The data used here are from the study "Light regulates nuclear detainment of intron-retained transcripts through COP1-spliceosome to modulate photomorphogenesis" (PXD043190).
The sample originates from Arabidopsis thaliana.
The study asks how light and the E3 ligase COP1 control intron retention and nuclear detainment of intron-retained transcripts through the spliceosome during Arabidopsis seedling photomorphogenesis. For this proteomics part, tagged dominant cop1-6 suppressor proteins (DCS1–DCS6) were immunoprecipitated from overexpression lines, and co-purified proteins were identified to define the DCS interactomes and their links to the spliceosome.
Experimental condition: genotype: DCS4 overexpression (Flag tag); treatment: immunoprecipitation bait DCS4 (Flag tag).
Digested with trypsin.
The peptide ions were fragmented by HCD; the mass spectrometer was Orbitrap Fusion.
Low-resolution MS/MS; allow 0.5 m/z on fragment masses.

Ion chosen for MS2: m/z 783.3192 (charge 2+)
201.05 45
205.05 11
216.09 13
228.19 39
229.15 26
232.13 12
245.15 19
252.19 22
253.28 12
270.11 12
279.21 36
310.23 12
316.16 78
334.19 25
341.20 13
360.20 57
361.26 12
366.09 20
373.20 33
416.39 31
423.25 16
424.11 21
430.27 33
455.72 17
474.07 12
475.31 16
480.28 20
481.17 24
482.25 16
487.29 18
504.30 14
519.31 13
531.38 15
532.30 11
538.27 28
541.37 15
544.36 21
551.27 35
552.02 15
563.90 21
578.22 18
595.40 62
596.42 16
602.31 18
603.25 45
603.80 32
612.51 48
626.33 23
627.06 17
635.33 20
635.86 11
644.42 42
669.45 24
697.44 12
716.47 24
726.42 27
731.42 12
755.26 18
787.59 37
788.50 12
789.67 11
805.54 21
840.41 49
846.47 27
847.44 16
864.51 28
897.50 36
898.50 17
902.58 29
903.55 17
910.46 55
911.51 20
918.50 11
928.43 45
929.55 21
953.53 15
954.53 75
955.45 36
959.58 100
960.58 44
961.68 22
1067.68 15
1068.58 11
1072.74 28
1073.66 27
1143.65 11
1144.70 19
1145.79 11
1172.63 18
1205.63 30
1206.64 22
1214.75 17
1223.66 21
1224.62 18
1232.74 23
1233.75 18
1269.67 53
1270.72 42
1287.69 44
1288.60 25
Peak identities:
279.21  y2
541.37  y4
531.38  y10(2+)
1232.74  y13
334.19  b3
928.43  b11
1172.63  b13
1287.69  b14
644.42  b14(2+)
316.16  b3-18
373.20  b4-18
430.27  b5-18
487.29  b6-18
544.36  b7-18
910.46  b11-18
911.51  b11-18 iso1
929.55  b11 iso1
1233.75  y13 iso1
1288.60  b14 iso1
Best match: EGM[Oxidation]GGGGGGHDPFDIF (prob. 0.80)
Observed mass: 1564.624 Da